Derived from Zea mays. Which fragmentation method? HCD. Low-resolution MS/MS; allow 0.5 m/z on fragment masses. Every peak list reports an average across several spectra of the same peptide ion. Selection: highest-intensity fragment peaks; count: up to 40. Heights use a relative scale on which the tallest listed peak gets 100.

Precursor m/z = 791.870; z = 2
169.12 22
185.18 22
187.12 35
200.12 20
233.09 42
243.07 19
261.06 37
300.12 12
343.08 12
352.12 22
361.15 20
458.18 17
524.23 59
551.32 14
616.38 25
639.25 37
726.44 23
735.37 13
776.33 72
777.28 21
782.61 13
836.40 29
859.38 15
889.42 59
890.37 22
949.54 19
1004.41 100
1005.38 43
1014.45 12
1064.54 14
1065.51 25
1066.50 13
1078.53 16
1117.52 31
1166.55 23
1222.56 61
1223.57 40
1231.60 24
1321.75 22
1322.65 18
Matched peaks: 361.15 [y3 +SVR], 524.23 [y4 +Y], 639.25 [y5 +D], 776.33 [y6 +H], 889.42 [y7 +I], 1004.41 [y8 +D], 1117.52 [y9 +I], 1231.60 [y10 +N], 616.38 [y10++], 726.44 [y12++ +GY], 352.12 [b3 +MGY], 1222.56 [b10], 343.08 [y3-H2O], 551.32 [a5], 782.61 [parent-H2O++], 777.28 [y6 isotope], 890.37 [y7 isotope], 1005.38 [y8 isotope], 1223.57 [b10 isotope]
Top hit: MGYNIDIHDYSVR 99%
PTMs: none
Intensity explained: 61%